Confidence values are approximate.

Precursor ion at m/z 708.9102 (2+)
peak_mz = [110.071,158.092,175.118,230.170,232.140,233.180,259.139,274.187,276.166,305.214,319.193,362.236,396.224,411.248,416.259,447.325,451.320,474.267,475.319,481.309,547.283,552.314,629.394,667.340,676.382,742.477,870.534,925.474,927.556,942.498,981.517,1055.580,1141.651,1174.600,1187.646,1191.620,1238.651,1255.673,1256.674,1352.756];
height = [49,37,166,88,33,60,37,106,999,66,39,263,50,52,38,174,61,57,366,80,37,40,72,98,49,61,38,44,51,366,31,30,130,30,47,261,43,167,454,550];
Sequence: [TMTpro]-GIPGLQGVDTR
Probability correct: 99%
Mods: a TMTpro tag on the N-terminus; Explained intensity: 56%; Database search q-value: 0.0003; From protein: Multifunctional protein CAD (Cad, B2RQC6); Position in protein: 112-122; Species: Mus musculus; Measured neutral mass: 1415.806 Da; Order not shown by the fragments: P3-G4, V8-D9
Fragment matches: 158.092 = y_1-NH3; 175.118 = y_1; 259.139 = y_2-NH3; 276.166 = y_2; 305.214 = tag ion; 362.236 = b_1; 396.224 = int(PGLQ); 447.325 = a_2; 475.319 = b_2; 547.283 = y_5; 552.314 = int(PGLQGV); 629.394 = b_4; 742.477 = b_5; 870.534 = b_6; 925.474 = y_9-NH3; 927.556 = b_7; 942.498 = y_9; 1055.580 = y_10; 1141.651 = b_9

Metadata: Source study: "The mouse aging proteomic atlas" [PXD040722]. The sample derives from Mus musculus. enzyme=trypsin. Instrument used: Orbitrap Fusion Lumos.